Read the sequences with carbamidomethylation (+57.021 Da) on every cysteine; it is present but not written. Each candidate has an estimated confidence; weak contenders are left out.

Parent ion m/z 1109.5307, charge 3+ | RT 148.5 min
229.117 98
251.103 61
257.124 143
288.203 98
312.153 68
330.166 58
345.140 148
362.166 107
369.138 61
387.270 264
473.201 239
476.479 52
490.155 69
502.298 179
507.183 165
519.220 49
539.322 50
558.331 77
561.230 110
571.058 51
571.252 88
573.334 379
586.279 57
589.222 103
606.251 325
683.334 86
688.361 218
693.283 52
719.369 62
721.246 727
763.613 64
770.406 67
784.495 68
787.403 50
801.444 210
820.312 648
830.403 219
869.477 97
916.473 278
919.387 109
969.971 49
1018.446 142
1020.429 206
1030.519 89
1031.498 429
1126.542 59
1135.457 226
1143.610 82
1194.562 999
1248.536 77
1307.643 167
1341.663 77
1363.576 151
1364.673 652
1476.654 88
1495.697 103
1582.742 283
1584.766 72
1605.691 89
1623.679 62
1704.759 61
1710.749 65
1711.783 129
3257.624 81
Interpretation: TDQQPLFSIETVANAESMGIYDDIDADVLR - 99%
Elemental formula: C143H224N36O53S
Bond coverage: 19 of 29
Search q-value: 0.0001
Interpreted peaks: 229.117 -> internal DI; 257.124 -> internal QQ; 288.203 -> y2; 312.153 -> internal SIE-H2O; 330.166 -> internal SIE; 345.140 -> b3; 387.270 -> y3; 473.201 -> b4; 502.298 -> y4; 558.331 -> internal PLFSI; 573.334 -> y5; 683.334 -> b6; 688.361 -> y6; 801.444 -> y7; 830.403 -> b7; 916.473 -> y8; 1030.519 -> b9; 1031.498 -> y9; 1194.562 -> y10; 1307.643 -> y11; 1341.663 -> b12-H2O; 1364.673 -> y12; 1495.697 -> y13; 1582.742 -> y14; 1711.783 -> y15

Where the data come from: The biological source of the sample is Sparus aurata. Sample conditions: material: liver; trial: overcrowding; time: 54 days. Protein cleavage by trypsin. These spectra were measured on Q Exactive.